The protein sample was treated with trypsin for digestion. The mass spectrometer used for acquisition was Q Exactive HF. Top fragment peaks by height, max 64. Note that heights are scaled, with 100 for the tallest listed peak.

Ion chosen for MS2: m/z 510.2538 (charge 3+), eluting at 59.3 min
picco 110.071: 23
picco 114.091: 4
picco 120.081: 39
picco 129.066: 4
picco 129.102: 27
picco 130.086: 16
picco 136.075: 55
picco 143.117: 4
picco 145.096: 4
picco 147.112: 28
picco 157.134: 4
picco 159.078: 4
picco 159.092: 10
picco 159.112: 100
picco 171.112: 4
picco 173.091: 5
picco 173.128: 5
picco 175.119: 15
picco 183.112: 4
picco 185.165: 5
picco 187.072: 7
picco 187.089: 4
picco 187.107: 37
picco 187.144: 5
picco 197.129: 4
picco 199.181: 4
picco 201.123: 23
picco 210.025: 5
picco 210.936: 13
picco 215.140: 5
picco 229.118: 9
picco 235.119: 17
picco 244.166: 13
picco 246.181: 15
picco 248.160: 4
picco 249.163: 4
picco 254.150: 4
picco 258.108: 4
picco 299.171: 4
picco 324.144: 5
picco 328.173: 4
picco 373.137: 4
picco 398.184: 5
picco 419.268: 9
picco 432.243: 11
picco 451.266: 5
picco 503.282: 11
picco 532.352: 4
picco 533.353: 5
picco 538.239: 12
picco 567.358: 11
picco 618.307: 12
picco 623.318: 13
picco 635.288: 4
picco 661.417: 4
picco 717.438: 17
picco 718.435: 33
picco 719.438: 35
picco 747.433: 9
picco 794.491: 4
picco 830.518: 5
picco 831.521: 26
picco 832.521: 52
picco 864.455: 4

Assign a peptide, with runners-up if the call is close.
YPHWVDLDAGEVK
Estimated confidence: secure, 99%

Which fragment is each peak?
ion	m/z
imm. H	110.07
y1-H2O	129.10
y1-NH3	130.09
imm. Y	136.08
y1	147.11
imm. W	159.09
y2	246.18
int(AGE)	258.11
int(DAGE)	373.14
b3	398.18
y4	432.24
y5	503.28
int(HWVD)	538.24
y6	618.31
int(PHWVD)	635.29

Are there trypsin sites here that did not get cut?
It has none.

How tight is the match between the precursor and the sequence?
The expected m/z is 510.2525, making the error +2.5 ppm.

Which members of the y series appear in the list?
y1, y2, y4, y5 and y6.

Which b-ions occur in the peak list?
b3.